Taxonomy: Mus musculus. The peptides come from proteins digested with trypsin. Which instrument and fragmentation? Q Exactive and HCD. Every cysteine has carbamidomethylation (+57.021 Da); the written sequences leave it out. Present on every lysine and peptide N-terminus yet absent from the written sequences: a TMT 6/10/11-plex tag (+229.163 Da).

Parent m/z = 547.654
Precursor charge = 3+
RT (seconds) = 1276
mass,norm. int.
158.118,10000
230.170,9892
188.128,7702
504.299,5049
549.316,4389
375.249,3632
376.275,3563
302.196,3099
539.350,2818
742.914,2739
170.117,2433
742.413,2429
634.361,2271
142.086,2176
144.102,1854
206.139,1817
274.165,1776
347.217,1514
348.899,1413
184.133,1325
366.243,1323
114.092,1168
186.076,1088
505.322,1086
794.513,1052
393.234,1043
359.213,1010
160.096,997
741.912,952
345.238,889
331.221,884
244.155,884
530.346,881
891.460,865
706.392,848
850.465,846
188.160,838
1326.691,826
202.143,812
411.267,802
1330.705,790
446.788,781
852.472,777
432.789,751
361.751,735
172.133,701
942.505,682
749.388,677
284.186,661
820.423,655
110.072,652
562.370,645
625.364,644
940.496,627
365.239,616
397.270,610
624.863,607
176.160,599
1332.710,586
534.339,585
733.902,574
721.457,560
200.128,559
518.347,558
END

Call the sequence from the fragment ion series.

A neutral mass of 1639.940 Da follows from the precursor at m/z 547.654 with charge 3+.

y series, C-terminal residue first, counted from water plus a proton (19.018):
y1 376.275: +357.257 = K(+229.16)
y2 505.322: +129.047 = E
y3 634.361: +129.039 = E
y4 749.388: +115.027 = D
y5 820.423: +71.035 = A
y6 891.460: +71.037 = A
Subtract the last y ion from the whole peptide (MH+): 749.49 = a gap consistent with K(+229.16) + Y, after taking off the terminal +229.16

Result: {749.49}AADEEK, incomplete where a mass is shown.

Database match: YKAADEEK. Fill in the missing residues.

749.49: (tmt)-YK(tmt), 749.484 by calculation
Total: 1639.939 Da calculated, 1639.940 Da from the precursor.

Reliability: confident
Fragment matches:
m/z 230.17: whole tag
m/z 244.16: y2-H2O++
m/z 365.24: a1
m/z 376.28: y1
m/z 393.23: b1
m/z 411.27: b3++
m/z 446.79: b4++
m/z 504.30: b5++
m/z 505.32: y2
m/z 624.86: y7++
m/z 625.36: y7++ iso1
m/z 634.36: y3
m/z 749.39: y4
m/z 820.42: y5
m/z 891.46: y6